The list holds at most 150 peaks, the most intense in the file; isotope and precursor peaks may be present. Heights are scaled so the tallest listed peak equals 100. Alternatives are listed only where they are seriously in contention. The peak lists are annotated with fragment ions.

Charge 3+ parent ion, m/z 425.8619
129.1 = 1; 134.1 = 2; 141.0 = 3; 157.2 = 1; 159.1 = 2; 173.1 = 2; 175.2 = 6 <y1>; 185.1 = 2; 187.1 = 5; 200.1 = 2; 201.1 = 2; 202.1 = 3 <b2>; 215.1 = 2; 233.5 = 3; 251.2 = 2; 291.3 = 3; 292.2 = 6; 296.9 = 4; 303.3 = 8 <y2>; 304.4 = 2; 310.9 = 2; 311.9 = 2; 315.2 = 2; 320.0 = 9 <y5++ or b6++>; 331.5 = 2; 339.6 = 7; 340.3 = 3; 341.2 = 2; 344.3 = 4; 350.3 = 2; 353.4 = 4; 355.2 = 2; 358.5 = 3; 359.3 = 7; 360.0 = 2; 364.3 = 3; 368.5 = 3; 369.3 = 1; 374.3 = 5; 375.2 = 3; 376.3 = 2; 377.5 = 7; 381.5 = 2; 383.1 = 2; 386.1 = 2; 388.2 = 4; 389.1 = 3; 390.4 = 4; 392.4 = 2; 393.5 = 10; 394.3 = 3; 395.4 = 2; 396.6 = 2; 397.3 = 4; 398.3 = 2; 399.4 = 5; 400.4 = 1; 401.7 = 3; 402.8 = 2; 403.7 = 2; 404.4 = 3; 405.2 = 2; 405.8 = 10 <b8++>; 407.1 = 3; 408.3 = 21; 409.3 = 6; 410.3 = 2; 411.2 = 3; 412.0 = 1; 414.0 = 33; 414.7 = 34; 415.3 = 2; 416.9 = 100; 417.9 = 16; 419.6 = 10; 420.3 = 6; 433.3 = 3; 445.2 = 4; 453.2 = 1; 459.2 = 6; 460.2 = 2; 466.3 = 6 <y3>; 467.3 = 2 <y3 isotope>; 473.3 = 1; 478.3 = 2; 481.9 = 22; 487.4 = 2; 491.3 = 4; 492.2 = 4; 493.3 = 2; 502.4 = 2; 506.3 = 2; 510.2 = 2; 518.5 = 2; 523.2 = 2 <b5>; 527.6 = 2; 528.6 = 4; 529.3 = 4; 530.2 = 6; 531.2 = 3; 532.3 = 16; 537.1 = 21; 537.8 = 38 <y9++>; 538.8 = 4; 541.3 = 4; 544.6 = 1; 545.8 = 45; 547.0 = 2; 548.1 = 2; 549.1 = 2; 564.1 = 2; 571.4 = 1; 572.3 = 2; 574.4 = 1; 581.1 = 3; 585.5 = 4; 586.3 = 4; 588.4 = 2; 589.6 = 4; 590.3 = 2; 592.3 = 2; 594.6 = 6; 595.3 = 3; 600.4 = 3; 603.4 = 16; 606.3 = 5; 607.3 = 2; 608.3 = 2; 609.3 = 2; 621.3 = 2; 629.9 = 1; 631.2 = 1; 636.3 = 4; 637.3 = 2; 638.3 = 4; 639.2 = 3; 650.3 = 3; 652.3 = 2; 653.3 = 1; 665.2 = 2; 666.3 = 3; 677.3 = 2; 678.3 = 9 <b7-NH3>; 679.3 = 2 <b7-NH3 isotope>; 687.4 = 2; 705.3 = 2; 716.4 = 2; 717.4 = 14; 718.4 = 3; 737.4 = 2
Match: SNAHLN[Deamidated]GDYQR (90%)
Modifications: deamidation on N6
Intensity explained: 12%
Backbone bonds with an ion: 5 of 10
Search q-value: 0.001

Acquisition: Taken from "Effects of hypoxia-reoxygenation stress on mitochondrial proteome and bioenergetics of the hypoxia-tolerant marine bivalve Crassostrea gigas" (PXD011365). The origin of the sample is Magallana gigas. Sample details: material: gill mitochondria; extract: phosphoprotein-enriched mitochondrial proteins. Protease: trypsin. Acquired with CID fragmentation. Fragment tolerance: 0.5 m/z.